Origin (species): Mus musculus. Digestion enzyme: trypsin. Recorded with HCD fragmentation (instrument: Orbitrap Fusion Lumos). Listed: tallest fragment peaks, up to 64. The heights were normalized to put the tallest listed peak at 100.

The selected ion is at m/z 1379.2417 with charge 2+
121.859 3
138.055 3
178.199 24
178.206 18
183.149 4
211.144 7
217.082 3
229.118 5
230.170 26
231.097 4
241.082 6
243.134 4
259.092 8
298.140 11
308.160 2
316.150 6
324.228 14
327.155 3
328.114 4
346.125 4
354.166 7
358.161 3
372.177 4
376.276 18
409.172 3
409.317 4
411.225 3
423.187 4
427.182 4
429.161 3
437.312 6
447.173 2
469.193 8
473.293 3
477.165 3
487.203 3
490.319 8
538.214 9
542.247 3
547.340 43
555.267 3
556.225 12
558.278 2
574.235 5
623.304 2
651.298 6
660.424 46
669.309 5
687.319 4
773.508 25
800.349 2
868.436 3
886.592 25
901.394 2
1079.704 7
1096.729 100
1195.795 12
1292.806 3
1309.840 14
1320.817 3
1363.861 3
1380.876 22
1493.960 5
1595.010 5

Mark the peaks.
y1 = 376.276, y2 = 490.319, y3 = 547.340, y4 = 660.424, y5 = 773.508, y6 = 886.592, y8 = 1096.729, y9 = 1195.795, y10 = 1309.840, y11 = 1380.876, y12 = 1493.960, y13 = 1595.010, b2 = 259.092, b3 = 372.177, b4 = 487.203, b5 = 574.235, b6 = 687.319, y2-NH3 = 473.293, y8-NH3 = 1079.704, y10-NH3 = 1292.806, y11-NH3 = 1363.861, b2-H2O = 241.082, b3-H2O = 354.166, b4-H2O = 469.193, b5-H2O = 556.225, b6-H2O = 669.309, b7-H2O = 800.349, b8-H2O = 901.394, a2 = 231.097, internal-PI-CO = 183.149, internal-PI = 211.144, internal-TD = 217.082, internal-LD = 229.118, internal-EL = 243.134, internal-LDS-H2O = 298.140, internal-LDS = 316.150, internal-PIL = 324.228, internal-TDE-H2O = 328.114, internal-TDE = 346.125, internal-ELD = 358.161, internal-PILI = 437.312, internal-TDET = 447.173, internal-MTDE = 477.165, cleaved tag = 230.170

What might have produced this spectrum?
EELDSLMTDETIANVPILILGNK[TMT6plex]
Estimated probability: 0.99

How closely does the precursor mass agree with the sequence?
The mass error is -1.2 ppm, as the calculated m/z is 1379.2433.

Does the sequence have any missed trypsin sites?
Zero.

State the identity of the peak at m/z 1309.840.
m/z 1309.840 is y10: the last 10 residues (NVPILILGNK), charge 1+.

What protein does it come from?
Small COPII coat GTPase SAR1B (Sar1b, Q9CQC9), residues 113 to 135.